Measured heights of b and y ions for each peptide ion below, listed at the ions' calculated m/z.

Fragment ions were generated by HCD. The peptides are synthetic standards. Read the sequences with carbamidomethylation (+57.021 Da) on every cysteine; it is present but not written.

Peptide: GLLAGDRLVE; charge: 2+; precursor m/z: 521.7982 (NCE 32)
  148.060; 11 "y1"
  171.113; 19 "b2"
  247.129; 3 "y2"
  284.197; 21 "b3"
  342.195; 1 "b7(2+)"
  355.234; 3 "b4"
  436.745; 2 "y8(2+)"
  516.314; 7 "y4"
  631.341; 5 "y5"
  683.383; 5 "b7"
  688.362; 72 "y6"
  759.400; 100 "y7"
  796.468; 8 "b8"
  872.484; 31 "y8"
  895.536; 6 "b9"

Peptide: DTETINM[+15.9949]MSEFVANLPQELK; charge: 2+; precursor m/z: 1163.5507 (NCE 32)
  147.113; 6 "y1"
  217.082; 8 "b2"
  260.197; 7 "y2"
  346.124; 8 "b3"
  389.239; 8 "y3"
  447.172; 15 "b4"
  560.256; 3 "b5"
  614.351; 100 "y5"
  674.299; 2 "b6"
  727.435; 21 "y6"
  821.335; 8 "b7"
  841.478; 5 "y7"
  912.515; 13 "y8"
  952.375; 3 "b8"
  1011.583; 6 "y9"
  1158.652; 5 "y10"
  1287.694; 4 "y11"
  1374.726; 6 "y12"
  1505.767; 3 "y13"

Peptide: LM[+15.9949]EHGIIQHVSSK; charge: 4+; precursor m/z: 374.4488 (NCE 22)
  147.113; 5 "y1"
  210.626; 2 "y4(2+)"
  234.145; 4 "y2"
  261.127; 2 "b2"
  264.118; 6 "b4(2+)"
  279.156; 4 "y5(2+)"
  292.628; 2 "b5(2+)"
  321.177; 20 "y3"
  343.185; 2 "y6(2+)"
  349.171; 2 "b6(2+)"
  359.183; 7 "b9(3+)"
  369.209; 6 "y10(3+)"
  392.206; 2 "b10(3+)"
  399.727; 11 "y7(2+)"
  405.713; 1 "b7(2+)"
  412.223; 11 "y11(3+)"
  420.245; 14 "y4"
  421.217; 1 "b11(3+)"
  450.227; 2 "b12(3+)"
  461.235; 100 "y12(3+)"
  469.742; 2 "b8(2+)"
  484.780; 12 "y9(2+)"
  538.271; 7 "b9(2+)"
  553.309; 9 "y10(2+)"
  557.304; 10 "y5"
  584.250; 5 "b5"
  685.363; 4 "y6"
  697.334; 5 "b6"
  798.447; 2 "y7"
  810.418; 2 "b7"
  938.476; 3 "b8"

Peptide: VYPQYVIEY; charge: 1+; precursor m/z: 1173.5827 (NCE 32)
  263.139; 18 "b2"
  311.124; 1 "y2"
  360.192; 2 "b3"
  424.208; 2 "y3"
  488.250; 100 "b4"
  651.314; 16 "b5"
  750.382; 7 "b6"
  911.451; 3 "y7"

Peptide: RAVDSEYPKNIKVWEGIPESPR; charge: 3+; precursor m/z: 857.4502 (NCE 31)
  175.119; 5 "y1"
  272.172; 10 "y2"
  327.214; 3 "b3"
  359.204; 21 "y3"
  442.241; 45 "b4"
  523.767; 5 "b9(2+)"
  529.273; 3 "b5"
  580.788; 44 "b10(2+)"
  585.299; 69 "y5"
  637.330; 29 "b11(2+)"
  649.349; 15 "y11(2+)"
  658.315; 37 "b6"
  698.383; 8 "y6"
  701.378; 34 "b12(2+)"
  705.891; 3 "y12(2+)"
  750.912; 47 "b13(2+)"
  755.405; 65 "y7"
  762.912; 3 "y13(2+)"
  821.379; 94 "b7"
  843.952; 13 "b14(2+)"
  875.486; 6 "y15(2+)"
  884.447; 45 "y8"
  908.473; 18 "b15(2+)"
  918.432; 2 "b8"
  936.984; 5 "b16(2+)"
  957.018; 3 "y16(2+)"
  993.526; 16 "b17(2+)"
  1046.526; 21 "b9"
  1065.055; 6 "y18(2+)"
  1070.526; 100 "y9"
  1106.573; 2 "b19(2+)"
  1160.569; 10 "b10"
  1169.595; 65 "y10"
  1273.654; 8 "b11"
  1297.690; 24 "y11"
  1401.749; 2 "b12"
  1410.774; 6 "y12"
  1524.817; 5 "y13"

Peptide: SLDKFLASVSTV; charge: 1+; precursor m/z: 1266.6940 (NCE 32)
  201.123; 25 "b2"
  316.150; 25 "b3"
  444.245; 45 "b4"
  591.314; 100 "b5"
  676.388; 27 "y7"
  704.398; 78 "b6"
  775.435; 49 "b7"
  862.467; 25 "b8"
  961.535; 21 "b9"

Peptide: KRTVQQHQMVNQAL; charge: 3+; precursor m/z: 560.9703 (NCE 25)
  132.102; 24 "y1"
  203.139; 21 "y2"
  331.198; 2 "y3"
  439.751; 1 "b7(2+)"
  445.241; 2 "y4"
  503.781; 2 "b8(2+)"
  569.301; 6 "b9(2+)"
  618.835; 22 "b10(2+)"
  675.857; 39 "b11(2+)"
  739.886; 100 "b12(2+)"
  775.404; 57 "b13(2+)"

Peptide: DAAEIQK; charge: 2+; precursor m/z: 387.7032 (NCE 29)
  147.113; 33 "y1"
  187.071; 77 "b2"
  258.108; 12 "b3"
  275.171; 33 "y2"
  330.190; 7 "y6(2+)"
  387.151; 12 "b4"
  388.255; 48 "y3"
  517.298; 38 "y4"
  588.335; 100 "y5"
  659.372; 42 "y6"

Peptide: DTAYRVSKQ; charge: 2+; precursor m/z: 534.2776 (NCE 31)
  147.076; 89 "y1"
  217.082; 24 "b2"
  275.171; 15 "y2"
  288.119; 6 "b3"
  362.203; 10 "y3"
  390.722; 4 "y6(2+)"
  426.240; 24 "y7(2+)"
  476.764; 45 "y8(2+)"
  607.283; 13 "b5"
  617.373; 13 "y5"
  706.352; 12 "b6"
  780.436; 31 "y6"
  793.384; 25 "b7"
  851.473; 41 "y7"
  921.479; 100 "b8"

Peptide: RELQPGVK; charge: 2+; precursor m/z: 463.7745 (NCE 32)
  147.113; 49 "y1"
  246.181; 14 "y2"
  264.150; 21 "b4(2+)"
  286.151; 3 "b2"
  303.203; 5 "y3"
  312.677; 7 "b5(2+)"
  341.188; 11 "b6(2+)"
  399.235; 14 "b3"
  400.255; 37 "y4"
  527.294; 100 "b4"
  624.346; 2 "b5"
  641.398; 2 "y6"
  681.368; 97 "b6"
  770.441; 3 "y7"
  780.436; 47 "b7"

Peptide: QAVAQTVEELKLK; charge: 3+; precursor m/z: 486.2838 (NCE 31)
  147.113; 13 "y1"
  200.103; 27 "b2"
  251.192; 2 "y4(2+)"
  260.197; 16 "y2"
  299.171; 13 "b3"
  370.208; 9 "b4"
  380.234; 6 "y6(2+)"
  388.292; 16 "y3"
  429.768; 10 "y7(2+)"
  498.267; 7 "b5"
  501.376; 21 "y4"
  544.322; 11 "y9(2+)"
  579.840; 34 "y10(2+)"
  599.315; 12 "b6"
  629.374; 8 "y11(2+)"
  630.419; 30 "y5"
  655.869; 1 "b12(2+)"
  664.893; 3 "y12(2+)"
  759.461; 100 "y6"
  858.529; 23 "y7"
  959.577; 26 "y8"
  1087.636; 2 "y9"
  1158.673; 2 "y10"

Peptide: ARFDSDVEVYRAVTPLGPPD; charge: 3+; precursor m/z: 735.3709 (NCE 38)
  134.045; 5 "y1"
  188.111; 1 "b3(2+)"
  228.146; 8 "b2"
  231.098; 90 "y2"
  328.150; 100 "y3"
  385.172; 14 "y4"
  460.709; 2 "b8(2+)"
  490.241; 27 "b4"
  510.243; 2 "b9(2+)"
  595.309; 8 "y6"
  669.826; 26 "b11(2+)"
  692.300; 39 "b6"
  696.356; 3 "y7"
  705.344; 12 "b12(2+)"
  754.878; 15 "b13(2+)"
  805.402; 32 "b14(2+)"
  853.928; 6 "b15(2+)"
  910.471; 17 "b16(2+)"
  920.411; 17 "b8"
  938.981; 64 "b17(2+)"
  1019.479; 11 "b9"
  1182.543; 4 "b10"
  1185.626; 7 "y11"

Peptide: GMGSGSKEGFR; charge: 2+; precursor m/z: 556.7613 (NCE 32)
  175.119; 11 "y1"
  189.069; 27 "b2"
  246.091; 11 "b3"
  318.677; 2 "y5(2+)"
  322.187; 2 "y2"
  333.123; 3 "b4"
  362.193; 3 "y6(2+)"
  379.209; 24 "y3"
  390.704; 15 "y7(2+)"
  434.220; 33 "y8(2+)"
  462.730; 100 "y9(2+)"
  508.251; 23 "y4"
  528.251; 32 "y10(2+)"
  605.271; 1 "b7"
  636.346; 17 "y5"
  723.378; 18 "y6"
  734.314; 3 "b8"
  780.400; 40 "y7"
  867.432; 19 "y8"
  924.453; 92 "y9"
  938.404; 2 "b10"

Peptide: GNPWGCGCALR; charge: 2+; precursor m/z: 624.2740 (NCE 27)
  172.072; 4 "b2"
  175.119; 2 "y1"
  269.124; 2 "b3"
  455.204; 1 "b4"
  490.215; 3 "y8(2+)"
  512.225; 1 "b5"
  519.271; 1 "y4"
  538.742; 100 "y9(2+)"
  576.292; 6 "y5"
  736.323; 7 "y6"
  793.344; 35 "y7"
  979.424; 11 "y8"
  1076.476; 8 "y9"